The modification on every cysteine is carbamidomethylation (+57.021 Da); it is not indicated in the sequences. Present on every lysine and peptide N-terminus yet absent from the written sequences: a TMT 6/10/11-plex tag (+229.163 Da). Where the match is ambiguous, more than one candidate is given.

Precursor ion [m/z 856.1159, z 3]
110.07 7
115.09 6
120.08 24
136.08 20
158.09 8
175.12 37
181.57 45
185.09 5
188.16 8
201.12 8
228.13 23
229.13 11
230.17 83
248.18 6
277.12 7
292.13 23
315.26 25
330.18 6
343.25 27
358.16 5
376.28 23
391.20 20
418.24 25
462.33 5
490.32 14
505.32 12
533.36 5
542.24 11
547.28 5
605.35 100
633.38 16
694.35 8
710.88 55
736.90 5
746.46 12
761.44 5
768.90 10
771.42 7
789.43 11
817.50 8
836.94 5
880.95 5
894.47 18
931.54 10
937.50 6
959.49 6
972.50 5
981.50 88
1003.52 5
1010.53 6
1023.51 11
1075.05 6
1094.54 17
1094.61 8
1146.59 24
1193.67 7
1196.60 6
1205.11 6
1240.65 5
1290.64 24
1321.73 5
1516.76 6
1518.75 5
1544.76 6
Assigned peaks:
605.35 b3
981.50 y18++
230.17 tag ion
710.88 y13++
175.12 y1
343.25 b1
418.24 y4
315.26 a1
1146.59 b8
1290.64 y12-NH3
120.08 imm(F)
894.47 y8
1094.54 y10
490.32 b2
789.43 b5
542.24 internal-PSLED
1023.51 y9
229.13 y2-NH3
694.35 y6
158.09 y1-NH3
201.12 internal-SL
771.42 b5-H2O
277.12 internal-FE
330.18 y3-NH3
1075.05 b17++
1010.53 b16++
836.94 b13++
972.50 y18-H2O++
462.33 a2
547.28 y5
1518.75 y14-NH3
358.16 internal-LED
185.09 internal-PS
736.90 b11++
761.44 a5
Suggested sequence: LFDPSLEDIGRAESIFEATAR [0.99]
Modified residues: only the fixed ones | Calculated monoisotopic mass: 2565.3278 Da | Precursor error: -0.7 ppm | Backbone bonds with an ion: 12 of 20 | Protein: GTP-binding protein 8 (Gtpbp8, Q9CY28) | Position in protein: 71-91 | Observed mass: 2565.326 Da

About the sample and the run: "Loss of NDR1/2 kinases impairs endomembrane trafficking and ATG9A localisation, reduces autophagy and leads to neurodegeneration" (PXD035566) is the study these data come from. Taxon: Mus musculus. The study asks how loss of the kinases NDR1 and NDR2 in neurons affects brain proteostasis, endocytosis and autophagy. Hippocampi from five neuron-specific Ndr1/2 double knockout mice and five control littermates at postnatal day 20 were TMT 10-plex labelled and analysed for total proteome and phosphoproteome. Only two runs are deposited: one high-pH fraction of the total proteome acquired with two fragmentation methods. Sample details: strain: C57BL/6J background; material: hippocampus; time: postnatal day 20; extract: total proteome (phospho-enrichment flow-through), high-pH reversed-phase fraction; tmt mix: 5 control and 5 Ndr1/2 double knockout hippocampi; fraction: high-pH fraction 4. The proteins underwent trypsin digestion. Mass spectrometer: Orbitrap Eclipse. Fragmentation method: HCD.